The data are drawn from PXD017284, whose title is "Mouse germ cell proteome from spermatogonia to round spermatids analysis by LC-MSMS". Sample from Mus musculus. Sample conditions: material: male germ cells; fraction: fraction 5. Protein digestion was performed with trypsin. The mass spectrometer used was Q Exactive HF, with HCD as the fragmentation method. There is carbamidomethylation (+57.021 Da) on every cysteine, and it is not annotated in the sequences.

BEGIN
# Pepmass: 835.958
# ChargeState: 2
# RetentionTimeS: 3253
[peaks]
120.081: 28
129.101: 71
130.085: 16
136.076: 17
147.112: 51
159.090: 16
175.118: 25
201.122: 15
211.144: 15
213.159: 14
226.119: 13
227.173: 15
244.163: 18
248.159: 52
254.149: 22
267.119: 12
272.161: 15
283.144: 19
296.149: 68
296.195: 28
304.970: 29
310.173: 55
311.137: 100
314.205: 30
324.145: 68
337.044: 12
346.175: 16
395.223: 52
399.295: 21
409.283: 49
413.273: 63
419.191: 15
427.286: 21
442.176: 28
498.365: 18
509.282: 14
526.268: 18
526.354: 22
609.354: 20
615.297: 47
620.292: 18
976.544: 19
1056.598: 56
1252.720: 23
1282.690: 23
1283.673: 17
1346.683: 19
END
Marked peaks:
| m/z | ion |
|---|---|
| 147.11 | y1 |
| 244.16 | y2 |
| 1056.60 | y9 |
| 1252.72 | y11 |
| 201.12 | b2 |
| 272.16 | b3 |
| 419.19 | b4 |
| 129.10 | y1-H2O |
| 130.09 | y1-NH3 |
| 254.15 | b3-H2O |
| 120.08 | F immonium |
Assignment: LSAM[Oxidation]PVPFTPELKPK [very likely]
Modifications: oxidation on M4
Molecular formula: C78H127N17O21S
Matched intensity: 23%
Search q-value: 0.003
Residues the ladder does not order: L1-S2, P5-V6, P7-K13